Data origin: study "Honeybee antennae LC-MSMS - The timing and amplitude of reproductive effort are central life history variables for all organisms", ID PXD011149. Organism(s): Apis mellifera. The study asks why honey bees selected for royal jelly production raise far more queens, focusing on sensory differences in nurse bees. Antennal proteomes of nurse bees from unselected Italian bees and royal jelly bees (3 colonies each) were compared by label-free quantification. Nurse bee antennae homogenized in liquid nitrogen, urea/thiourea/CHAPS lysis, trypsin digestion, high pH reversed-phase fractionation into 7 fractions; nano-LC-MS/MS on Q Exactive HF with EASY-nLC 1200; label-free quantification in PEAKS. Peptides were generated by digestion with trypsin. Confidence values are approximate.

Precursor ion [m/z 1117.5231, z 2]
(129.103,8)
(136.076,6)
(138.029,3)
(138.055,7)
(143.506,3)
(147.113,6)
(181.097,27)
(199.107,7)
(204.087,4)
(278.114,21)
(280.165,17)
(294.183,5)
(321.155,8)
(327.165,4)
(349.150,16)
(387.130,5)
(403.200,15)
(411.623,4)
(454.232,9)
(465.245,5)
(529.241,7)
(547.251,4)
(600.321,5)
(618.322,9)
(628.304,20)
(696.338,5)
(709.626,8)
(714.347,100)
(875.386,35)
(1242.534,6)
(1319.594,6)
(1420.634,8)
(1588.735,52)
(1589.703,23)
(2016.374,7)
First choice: YGGAPTVPATGAFSAGDPYSYGK, 90%
Modifications: none
Chemical formula: C102H144N24O33
Calculated mass: 2233.0328 Da
Error: -0.5 ppm
Cleavages seen: 9 of 22
Protein match: Glycine-rich protein DOT1 isoform X1 (551146, A0A7M7GVN9)
Taxon: Apis mellifera
Observed mass: 2233.032 Da
Peak labels: 129.103 [y1-H2O+]; 136.076 [imm. Y]; 147.113 [y1+]; 181.097 [int(PT-H2O)]; 199.107 [int(PT)]; 278.114 [b3+]; 321.155 [a4+]; 327.165 [int(GAPT)]; 349.150 [b4+]; 454.232 [y4+]; 529.241 [b6-H2O+]; 547.251 [b6+]; 628.304 [b7-H2O+]; 696.338 [y6-H2O+]; 714.347 [y6+]; 1319.594 [y13+]; 1420.634 [y14+]; 1588.735 [y16+]